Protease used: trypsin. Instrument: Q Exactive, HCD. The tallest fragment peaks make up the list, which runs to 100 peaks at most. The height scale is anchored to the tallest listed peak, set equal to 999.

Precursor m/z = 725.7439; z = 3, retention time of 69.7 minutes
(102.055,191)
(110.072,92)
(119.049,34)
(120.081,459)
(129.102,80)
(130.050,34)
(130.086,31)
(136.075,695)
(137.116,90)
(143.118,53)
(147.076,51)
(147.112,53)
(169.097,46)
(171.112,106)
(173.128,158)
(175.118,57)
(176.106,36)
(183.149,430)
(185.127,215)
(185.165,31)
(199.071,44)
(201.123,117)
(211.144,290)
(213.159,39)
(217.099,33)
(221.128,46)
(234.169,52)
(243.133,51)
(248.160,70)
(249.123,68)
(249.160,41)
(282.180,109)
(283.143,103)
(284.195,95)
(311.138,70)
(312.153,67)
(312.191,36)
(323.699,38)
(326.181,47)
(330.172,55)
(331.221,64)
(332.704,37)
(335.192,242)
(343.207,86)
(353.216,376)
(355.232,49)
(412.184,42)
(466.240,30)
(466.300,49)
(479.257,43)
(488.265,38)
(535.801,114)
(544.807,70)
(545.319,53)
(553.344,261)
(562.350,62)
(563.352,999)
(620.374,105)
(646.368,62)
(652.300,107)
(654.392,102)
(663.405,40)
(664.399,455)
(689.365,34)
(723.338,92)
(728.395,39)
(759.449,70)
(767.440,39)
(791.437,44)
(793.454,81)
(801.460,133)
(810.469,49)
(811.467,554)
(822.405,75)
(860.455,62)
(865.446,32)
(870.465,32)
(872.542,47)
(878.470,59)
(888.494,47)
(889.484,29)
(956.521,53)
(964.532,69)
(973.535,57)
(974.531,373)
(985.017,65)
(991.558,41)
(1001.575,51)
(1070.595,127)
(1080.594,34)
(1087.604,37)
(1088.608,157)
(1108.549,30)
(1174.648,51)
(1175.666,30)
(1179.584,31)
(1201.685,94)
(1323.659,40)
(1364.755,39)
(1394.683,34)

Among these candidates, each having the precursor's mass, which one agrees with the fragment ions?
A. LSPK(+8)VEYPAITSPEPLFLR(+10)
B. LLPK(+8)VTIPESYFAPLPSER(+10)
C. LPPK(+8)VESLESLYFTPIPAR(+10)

C, namely LPPK(+8)VESLESLYFTPIPAR(+10). Matched b and y fragment ions: 2 for A, 1 for B and 17 for C.

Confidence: secure, 99%
Fragment matches: {"y1": 185.127, "y3": 353.216, "y4": 466.300, "y5": 563.352, "y5++": 282.180, "y6": 664.399, "y6++": 332.704, "y7": 811.467, "y8": 974.531, "y10": 1174.648, "b2": 211.144, "b7": 759.449, "b9": 1001.575, "b10": 1088.608, "b10++": 544.807, "b11": 1201.685, "b12": 1364.755, "y6-H2O++": 323.699, "y7-H2O": 793.454, "y8-H2O": 956.521, "y8-NH3++": 479.257, "b10-H2O": 1070.595, "b10-H2O++": 535.801, "a2": 183.149, "int(PA)": 169.097, "int(SL-CO)": 173.128, "int(SL)": 201.123, "int(FT-CO)": 221.128, "int(PK(+8))": 234.169, "int(LE)": 243.133, "int(FT)": 249.123, "int(YF-CO)": 283.143, "int(YF)": 311.138, "int(TPI)": 312.191, "int(PPK(+8))": 331.221, "int(YFT)": 412.184, "int(PPK(+8)VES)": 646.368, "imm E": 102.055, "imm F": 120.081, "imm Y": 136.075}